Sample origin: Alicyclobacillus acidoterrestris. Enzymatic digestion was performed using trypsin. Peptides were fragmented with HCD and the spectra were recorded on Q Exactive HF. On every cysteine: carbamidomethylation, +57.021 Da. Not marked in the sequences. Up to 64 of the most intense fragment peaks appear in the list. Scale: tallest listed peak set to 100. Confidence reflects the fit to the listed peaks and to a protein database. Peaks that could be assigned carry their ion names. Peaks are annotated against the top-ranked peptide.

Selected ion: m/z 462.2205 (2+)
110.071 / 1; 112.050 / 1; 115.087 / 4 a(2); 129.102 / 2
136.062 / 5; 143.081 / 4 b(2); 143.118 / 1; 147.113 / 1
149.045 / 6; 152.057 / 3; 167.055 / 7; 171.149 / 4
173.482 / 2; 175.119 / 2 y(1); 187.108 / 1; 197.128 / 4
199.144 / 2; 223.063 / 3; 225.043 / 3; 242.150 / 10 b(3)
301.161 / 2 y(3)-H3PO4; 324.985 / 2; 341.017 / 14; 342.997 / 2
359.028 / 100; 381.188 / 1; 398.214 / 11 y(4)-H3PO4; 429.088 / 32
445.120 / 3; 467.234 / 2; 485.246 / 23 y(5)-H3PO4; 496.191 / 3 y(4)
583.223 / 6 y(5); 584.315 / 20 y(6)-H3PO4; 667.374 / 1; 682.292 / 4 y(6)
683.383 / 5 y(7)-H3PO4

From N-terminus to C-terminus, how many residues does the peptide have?
9 residues in total.

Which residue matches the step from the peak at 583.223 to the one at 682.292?
The match is valine (V): gap 99.069, residue mass 99.068.

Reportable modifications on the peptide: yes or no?
Yes, record phosphorylation on S8.

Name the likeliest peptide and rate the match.
  AAVVSPGS(+79.97)R (confidence 98%)

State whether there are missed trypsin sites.
None present.

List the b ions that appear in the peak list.
b2 and b3.

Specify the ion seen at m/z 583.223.
Identity of m/z 583.223: y(5) - the last 5 residues (SPGSR), charge 1+.